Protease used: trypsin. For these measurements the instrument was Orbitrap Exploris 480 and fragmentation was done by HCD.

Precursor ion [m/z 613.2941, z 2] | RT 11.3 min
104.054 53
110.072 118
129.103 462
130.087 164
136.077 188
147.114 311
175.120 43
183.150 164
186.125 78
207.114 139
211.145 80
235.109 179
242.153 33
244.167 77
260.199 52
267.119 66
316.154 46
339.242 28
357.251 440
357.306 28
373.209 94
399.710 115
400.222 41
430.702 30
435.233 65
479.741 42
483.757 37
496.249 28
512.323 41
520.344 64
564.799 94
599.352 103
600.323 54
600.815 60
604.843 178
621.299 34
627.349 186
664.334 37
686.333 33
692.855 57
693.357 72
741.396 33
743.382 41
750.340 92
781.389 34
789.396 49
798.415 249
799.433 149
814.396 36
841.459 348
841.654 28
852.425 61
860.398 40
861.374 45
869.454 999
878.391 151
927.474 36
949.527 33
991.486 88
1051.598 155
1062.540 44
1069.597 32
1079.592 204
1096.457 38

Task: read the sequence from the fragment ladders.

The precursor has m/z 613.2941 and charge 2+, which gives a neutral mass of 1224.574 Da.

Series: y; read from: C-terminus; start: water plus a proton (19.018):
y1 147.114: +128.096 = K
y2 244.167: +97.053 = P
y3 373.209: +129.042 = E
y5 621.299: +248.090 = possibly M(+15.99) + T
y6 750.340: +129.041 = E
y7 878.391: +128.051 = Q
y8 991.486: +113.095 = L/I
y9 1062.540: +71.054 = A
Spacing between the final y ion and MH+: 163.04 = Y

So far the sequence reads YALQE<gap 248.090>EPK, with masses in place of the unread parts. Mass does not tell L from I, so L stands for either.

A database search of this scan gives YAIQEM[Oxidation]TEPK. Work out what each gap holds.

248.090 Da is M[Oxidation]T, whose residues add up to 248.083.
Peptide mass: 1224.570 Da (calculated).

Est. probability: 0.99
What each peak is:
147.11,y1 +K
244.17,y2 +P
373.21,y3 +E
621.30,y5 +M[Oxidation]T
750.34,y6 +E
878.39,y7 +Q
991.49,y8 +I
496.25,y8^2+
1062.54,y9 +A
235.11,b2 +YA
129.10,y1-H2O
130.09,y1-NH3
814.40,y7-CH4SO
860.40,y7-H2O
861.37,y7-NH3
430.70,y7-H2O^2+
207.11,a2
104.05,Imm-M
136.08,Imm-Y
Likely also present: RILEDNGAPIK, 2+, precursor 613.35. Ions: y2 260.20, y3 357.25, b4 512.32, y6 599.35, b5 627.35, b6 741.40, b7 798.42, b8 869.45, y10 1069.60, b10 1079.59